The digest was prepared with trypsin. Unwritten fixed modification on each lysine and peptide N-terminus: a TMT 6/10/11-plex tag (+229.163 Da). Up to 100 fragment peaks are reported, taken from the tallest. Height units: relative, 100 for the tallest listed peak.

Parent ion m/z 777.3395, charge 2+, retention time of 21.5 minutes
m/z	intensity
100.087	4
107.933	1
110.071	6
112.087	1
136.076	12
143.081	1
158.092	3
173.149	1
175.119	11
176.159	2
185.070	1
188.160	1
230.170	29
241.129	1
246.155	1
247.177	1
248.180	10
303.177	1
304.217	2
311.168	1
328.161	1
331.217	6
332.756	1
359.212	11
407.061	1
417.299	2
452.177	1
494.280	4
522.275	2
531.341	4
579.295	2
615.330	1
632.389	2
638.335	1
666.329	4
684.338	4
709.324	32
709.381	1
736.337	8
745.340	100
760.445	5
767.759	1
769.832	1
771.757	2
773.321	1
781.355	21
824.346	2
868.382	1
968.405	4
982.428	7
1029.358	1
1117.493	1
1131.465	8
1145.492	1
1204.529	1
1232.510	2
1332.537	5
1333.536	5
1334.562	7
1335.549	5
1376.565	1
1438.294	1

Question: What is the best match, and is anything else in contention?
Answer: EYGSN(deam)SNYSM(ox)R
Match confidence: 0.99

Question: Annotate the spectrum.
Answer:
112.087 immonium R-NH3
136.076 immonium Y
158.092 y1-NH3
175.119 y1
230.170 whole tag
331.217 a1
359.212 b1
452.177 int SNYS
494.280 a2
522.275 b2
579.295 b3
638.335 a4
666.329 b4
709.324 y6-CH4SO
745.340 p-CH4SO++
773.321 y6
781.355 b5
824.346 y7-CH4SO
868.382 b6
968.405 y9-CH4SO
982.428 b7
1117.493 a8
1131.465 y10-CH4SO
1145.492 b8

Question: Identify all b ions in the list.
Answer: b1, b2, b3, b4, b5, b6, b7 and b8.

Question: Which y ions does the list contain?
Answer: y1 and y6.

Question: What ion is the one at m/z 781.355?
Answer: Peak m/z 781.355 -> b5: the first 5 residues (EYGSN), charge 1+.

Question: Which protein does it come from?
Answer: Inner membrane complex protein (PF3D7_1345600, A0A5K1K8Y1), residues 53 to 63.